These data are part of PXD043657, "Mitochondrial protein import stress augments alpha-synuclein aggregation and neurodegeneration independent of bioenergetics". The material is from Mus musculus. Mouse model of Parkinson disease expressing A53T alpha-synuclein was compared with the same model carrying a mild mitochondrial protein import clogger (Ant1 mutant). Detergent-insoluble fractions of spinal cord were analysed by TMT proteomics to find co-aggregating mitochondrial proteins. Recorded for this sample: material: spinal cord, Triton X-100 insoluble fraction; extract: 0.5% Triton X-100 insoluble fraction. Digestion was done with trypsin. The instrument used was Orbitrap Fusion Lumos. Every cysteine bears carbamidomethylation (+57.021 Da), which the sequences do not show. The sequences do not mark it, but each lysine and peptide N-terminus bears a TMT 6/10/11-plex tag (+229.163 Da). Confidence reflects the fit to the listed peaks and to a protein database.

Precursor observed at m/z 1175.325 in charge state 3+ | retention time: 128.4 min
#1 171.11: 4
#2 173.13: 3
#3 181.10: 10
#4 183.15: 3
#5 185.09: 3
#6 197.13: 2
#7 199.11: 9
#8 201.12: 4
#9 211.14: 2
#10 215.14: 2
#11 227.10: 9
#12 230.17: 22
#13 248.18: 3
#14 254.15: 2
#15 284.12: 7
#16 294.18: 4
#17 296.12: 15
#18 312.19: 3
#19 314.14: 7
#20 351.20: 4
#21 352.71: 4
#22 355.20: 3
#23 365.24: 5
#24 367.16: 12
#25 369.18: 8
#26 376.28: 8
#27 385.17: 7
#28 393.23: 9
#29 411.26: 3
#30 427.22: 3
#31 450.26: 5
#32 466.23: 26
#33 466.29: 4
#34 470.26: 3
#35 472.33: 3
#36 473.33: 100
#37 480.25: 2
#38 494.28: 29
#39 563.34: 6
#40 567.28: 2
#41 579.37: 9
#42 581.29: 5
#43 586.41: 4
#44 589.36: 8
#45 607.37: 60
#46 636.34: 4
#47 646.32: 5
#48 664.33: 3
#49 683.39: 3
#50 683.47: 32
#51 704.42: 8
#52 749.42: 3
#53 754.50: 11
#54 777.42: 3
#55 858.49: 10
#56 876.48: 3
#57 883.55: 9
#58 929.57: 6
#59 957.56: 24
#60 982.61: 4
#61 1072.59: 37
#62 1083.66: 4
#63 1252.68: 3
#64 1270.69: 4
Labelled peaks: 376.28 = y1, 473.33 = y2, 586.41 = y3, 683.47 = y4, 754.50 = y5, 883.55 = y6, 982.61 = y7, 1083.66 = y8, 393.23 = b1, 494.28 = b2, 607.37 = b3, 704.42 = b4, 858.49 = b6, 957.56 = b7, 1072.59 = b8, 1270.69 = b10, 589.36 = b3-H2O, 1252.68 = b10-H2O, 365.24 = a1, 466.29 = a2, 579.37 = a3, 929.57 = a7, 171.11 = int PT-CO, 173.13 = int SL-CO, 181.10 = int PT-H2O, 183.15 = int LP-CO, 185.09 = int SP, 197.13 = int TL-H2O, 199.11 = int PT, 201.12 = int SL, 211.14 = int LP, 215.14 = int TL, 227.10 = int PE, 254.15 = int PGV, 284.12 = int PEG, 294.18 = int TLP-H2O, 296.12 = int DPT-H2O, 312.19 = int TLP, 314.14 = int DPT, 351.20 = int PPGV, 369.18 = int PGVD, 385.17 = int PEGT, 411.26 = int PTLV, 427.22 = int DPTL, 466.23 = int PPGVD, 567.28 = int PGVDPT, 230.17 = tag ion
First choice: YTLPPGVDPTLVSSSLSPEGTLTVEAPLPK (confident)
Mods: only the fixed ones | Molecular formula: C155[13C]8H265N33[15N]2O50 | Theoretical neutral mass: 3522.9479 Da | Share of listed intensity explained: 89% | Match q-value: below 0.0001 | Protein: Heat shock protein beta-1 (Hspb1, P14602) | Residues: 146-175 | Residues the ladder does not order: P5-G6, P9-T10, L11-L22